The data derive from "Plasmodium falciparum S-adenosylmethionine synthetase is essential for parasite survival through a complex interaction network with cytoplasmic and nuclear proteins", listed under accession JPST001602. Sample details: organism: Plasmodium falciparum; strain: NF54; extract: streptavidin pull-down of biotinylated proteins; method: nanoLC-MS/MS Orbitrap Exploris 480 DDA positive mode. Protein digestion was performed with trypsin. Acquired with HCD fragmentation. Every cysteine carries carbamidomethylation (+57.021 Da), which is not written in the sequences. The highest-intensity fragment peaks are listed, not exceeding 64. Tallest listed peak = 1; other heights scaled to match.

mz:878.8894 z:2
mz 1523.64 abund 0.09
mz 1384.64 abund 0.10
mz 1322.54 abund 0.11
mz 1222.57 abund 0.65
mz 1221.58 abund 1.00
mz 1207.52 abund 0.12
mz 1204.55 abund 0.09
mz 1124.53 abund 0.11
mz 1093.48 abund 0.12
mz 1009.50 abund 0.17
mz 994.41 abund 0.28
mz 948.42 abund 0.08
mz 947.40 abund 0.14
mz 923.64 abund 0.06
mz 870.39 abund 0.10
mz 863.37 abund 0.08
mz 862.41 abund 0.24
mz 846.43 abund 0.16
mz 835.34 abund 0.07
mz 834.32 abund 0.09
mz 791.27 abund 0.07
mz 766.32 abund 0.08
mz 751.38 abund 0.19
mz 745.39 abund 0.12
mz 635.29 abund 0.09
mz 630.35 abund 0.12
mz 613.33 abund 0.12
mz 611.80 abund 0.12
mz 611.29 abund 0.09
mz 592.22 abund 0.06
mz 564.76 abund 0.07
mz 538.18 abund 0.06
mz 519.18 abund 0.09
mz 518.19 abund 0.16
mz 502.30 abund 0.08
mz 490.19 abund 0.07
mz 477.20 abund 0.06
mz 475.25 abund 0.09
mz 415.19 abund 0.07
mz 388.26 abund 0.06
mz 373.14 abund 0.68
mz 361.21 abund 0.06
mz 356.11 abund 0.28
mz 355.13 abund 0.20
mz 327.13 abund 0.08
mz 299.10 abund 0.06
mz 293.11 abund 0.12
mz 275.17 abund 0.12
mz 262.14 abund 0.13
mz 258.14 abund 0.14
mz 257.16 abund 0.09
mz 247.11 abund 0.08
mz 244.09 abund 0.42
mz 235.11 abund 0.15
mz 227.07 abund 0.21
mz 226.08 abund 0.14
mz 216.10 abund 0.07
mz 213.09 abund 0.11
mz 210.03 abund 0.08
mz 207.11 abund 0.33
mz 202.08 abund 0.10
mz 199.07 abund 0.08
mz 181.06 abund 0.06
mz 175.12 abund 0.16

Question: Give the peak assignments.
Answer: y_2 = 275.17, y_3 = 388.26, y_4 = 502.30, y_5 = 630.35, y_6 = 745.39, y_7 = 846.43, y_8 = 1009.50, y_9 = 1124.53, y_10 = 1221.58, y_10++ = 611.29, y_11 = 1384.64, b_2 = 244.09, b_3 = 373.14, y_2-H2O = 257.16, y_2-NH3 = 258.14, y_5-NH3 = 613.33, y_10-NH3 = 1204.55, b_2-H2O = 226.08, b_2-NH3 = 227.07, b_3-H2O = 355.13, b_3-NH3 = 356.11, b_4-H2O = 518.19, b_4-NH3 = 519.18, a_2 = 216.10, parent-NH3++ = 870.39, internal PD = 213.09, internal EY = 293.11, internal PDYT = 477.20, y_10++ M+1 = 611.80

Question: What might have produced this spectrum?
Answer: QDEYPDYTDQNIQK
How sure: 0.99

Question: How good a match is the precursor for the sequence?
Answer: We calculate m/z 878.8867, so the error is +3.1 ppm.

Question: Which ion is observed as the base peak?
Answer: Identity of m/z 1221.58: y_10 - the last 10 residues (PDYTDQNIQK), charge 1+.